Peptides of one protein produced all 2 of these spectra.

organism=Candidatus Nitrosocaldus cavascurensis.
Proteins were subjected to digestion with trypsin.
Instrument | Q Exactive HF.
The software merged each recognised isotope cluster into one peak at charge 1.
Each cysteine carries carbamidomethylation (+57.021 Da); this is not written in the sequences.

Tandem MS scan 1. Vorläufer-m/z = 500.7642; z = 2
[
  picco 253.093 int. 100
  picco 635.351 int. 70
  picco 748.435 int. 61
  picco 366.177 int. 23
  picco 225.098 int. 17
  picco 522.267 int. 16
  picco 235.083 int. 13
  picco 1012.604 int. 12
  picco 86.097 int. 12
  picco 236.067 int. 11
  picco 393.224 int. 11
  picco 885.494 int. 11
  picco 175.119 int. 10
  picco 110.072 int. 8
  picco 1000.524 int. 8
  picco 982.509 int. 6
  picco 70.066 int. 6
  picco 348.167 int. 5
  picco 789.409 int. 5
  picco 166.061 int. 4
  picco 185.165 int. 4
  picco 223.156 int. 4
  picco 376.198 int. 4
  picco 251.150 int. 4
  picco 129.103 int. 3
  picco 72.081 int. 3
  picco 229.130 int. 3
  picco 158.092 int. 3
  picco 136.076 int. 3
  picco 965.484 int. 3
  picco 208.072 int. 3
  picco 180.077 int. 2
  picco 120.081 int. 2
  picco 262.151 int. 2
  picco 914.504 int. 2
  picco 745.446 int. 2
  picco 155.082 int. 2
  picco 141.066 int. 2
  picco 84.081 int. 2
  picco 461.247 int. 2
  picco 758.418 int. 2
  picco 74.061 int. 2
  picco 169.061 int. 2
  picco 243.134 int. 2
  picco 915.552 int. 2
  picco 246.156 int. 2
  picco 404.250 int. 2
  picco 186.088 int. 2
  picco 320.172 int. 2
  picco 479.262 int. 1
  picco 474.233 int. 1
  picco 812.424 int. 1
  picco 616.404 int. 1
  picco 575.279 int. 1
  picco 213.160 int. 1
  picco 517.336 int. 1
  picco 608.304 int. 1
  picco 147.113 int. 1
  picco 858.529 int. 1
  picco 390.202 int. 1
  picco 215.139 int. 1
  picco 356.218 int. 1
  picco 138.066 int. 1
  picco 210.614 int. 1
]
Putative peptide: DHIIEFAR, 99%
Peak annotations: 253.093 [b2], 635.351 [y5], 748.435 [y6], 366.177 [b3], 225.098 [a2], 522.267 [y4], 235.083 [b2-H2O], 86.097 [L/I immonium], 393.224 [y3], 885.494 [y7], 175.119 [y1], 110.072 [H immonium], 1000.524 [prec], 348.167 [b3-H2O], 223.156 [int HI-CO], 376.198 [y3-NH3], 251.150 [int HI], 229.130 [y2-NH3], 158.092 [y1-NH3], 120.081 [F immonium], 461.247 [b4-H2O], 243.134 [int IE], 246.156 [y2], 479.262 [b4], 608.304 [b5], 390.202 [int IEF], 215.139 [int IE-CO], 356.218 [int IIE]

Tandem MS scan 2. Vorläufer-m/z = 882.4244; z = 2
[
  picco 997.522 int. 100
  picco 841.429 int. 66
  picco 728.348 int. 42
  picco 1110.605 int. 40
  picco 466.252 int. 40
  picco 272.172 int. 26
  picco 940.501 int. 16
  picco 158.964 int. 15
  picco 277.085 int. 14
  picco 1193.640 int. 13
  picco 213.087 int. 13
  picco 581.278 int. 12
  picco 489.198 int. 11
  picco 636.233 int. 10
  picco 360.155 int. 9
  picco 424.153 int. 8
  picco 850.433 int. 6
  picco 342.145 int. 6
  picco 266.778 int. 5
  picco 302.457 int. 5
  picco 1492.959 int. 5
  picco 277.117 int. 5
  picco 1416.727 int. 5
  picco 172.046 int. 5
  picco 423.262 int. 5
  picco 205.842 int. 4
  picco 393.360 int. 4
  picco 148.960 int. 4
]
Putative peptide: ETFEM(+15.99)LGVIFDGHPR, 99%
Peak annotations: 997.522 [y9], 841.429 [y7], 728.348 [y6], 1110.605 [y10], 466.252 [y4], 272.172 [y2], 940.501 [y8], 277.085 [int EM(+15.99)], 1193.640 [y11-CH4SO], 213.087 [b2-H2O], 581.278 [y5], 489.198 [b4-H2O], 636.233 [b5-H2O], 360.155 [b3-H2O], 424.153 [int FEM(+15.99)], 277.117 [int FE]

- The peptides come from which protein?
  NADH dehydrogenase (NCAV_0266, A0A2K5AP93).

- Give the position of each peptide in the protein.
  DHIIEFAR (49-56), ETFEMLGVIFDGHPR (129-143).

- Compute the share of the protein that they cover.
  Coverage by residue: 23 of 170 (14%).